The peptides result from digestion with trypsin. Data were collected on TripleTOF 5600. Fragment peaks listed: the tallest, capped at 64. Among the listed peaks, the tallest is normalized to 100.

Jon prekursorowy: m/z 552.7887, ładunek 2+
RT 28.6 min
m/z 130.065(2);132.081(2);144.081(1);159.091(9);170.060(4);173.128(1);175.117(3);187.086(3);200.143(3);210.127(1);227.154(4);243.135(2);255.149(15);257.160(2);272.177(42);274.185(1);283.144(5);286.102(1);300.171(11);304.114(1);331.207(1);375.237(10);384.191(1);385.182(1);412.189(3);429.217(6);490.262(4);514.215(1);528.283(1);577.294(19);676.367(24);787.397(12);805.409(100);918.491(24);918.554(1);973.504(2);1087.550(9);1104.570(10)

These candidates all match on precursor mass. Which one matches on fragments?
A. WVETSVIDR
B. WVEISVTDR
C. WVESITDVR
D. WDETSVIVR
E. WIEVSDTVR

Choice E (WIEVSDTVR). Ion types: b and y; matched: 2 for A, 5 for B, 4 for C, 3 for D and 11 for E.

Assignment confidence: very strong, 99%
Ion assignments: 159.091 = imm W | 175.117 = y1 | 243.135 = int. IE | 257.160 = y2-NH3 | 272.177 = a2 | 274.185 = y2 | 286.102 = int. SDT-H2O | 300.171 = b2 | 304.114 = int. SDT | 375.237 = y3 | 429.217 = b3 | 490.262 = y4 | 528.283 = b4 | 577.294 = y5 | 676.367 = y6 | 787.397 = y7-H2O | 805.409 = y7 | 918.491 = y8 | 1104.570 = p